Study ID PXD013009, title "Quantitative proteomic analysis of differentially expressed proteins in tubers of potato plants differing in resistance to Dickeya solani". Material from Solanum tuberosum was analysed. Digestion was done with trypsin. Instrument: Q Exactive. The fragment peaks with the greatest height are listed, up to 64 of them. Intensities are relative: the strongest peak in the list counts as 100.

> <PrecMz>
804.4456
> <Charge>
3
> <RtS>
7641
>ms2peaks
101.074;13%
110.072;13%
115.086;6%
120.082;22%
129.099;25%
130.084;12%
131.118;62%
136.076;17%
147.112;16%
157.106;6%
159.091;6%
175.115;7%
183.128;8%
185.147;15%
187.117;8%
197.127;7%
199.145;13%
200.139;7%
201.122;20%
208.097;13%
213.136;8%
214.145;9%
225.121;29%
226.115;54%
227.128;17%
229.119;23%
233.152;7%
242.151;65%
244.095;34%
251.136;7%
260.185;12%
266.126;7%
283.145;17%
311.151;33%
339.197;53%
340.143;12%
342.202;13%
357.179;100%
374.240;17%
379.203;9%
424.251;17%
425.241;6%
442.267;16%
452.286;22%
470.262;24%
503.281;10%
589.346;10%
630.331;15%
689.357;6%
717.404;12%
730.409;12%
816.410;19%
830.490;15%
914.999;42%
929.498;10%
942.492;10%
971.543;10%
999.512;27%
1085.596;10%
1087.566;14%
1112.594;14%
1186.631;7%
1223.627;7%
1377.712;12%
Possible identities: {"LQDILPQIIHQLGPDNLENLK": "99%"}
Modified residues: none | Formula: C108H179N29O33 | Monoisotopic mass: 2410.3220 Da | Error: -2.9 ppm | Matched intensity: 43% | Bond coverage: 12 of 20 | Measured neutral mass: 2410.315 Da | Residues the ladder does not order: L1-Q2, P6-I9, H10-Q11, P14-D15, N16-L17, N19-L20
Peak annotations: 110.07 H immonium | 130.08 y1-NH3+ | 147.11 y1+ | 225.12 b2-NH3+ | 242.15 b2+ | 342.20 internal DIL | 357.18 b3+ | 374.24 y3+ | 442.27 a4+ | 452.29 internal ILPQ | 470.26 b4+ | 503.28 y4+ | 589.35 internal PQIIH | 689.36 y12++ | 717.40 internal PQIIHQ | 730.41 y6+ | 915.00 y16++ | 942.49 y8+ | 971.54 y17++ | 999.51 y9+ | 1085.60 y19++ | 1112.59 y10+ | 1223.63 y11-NH3+ | 1377.71 y12+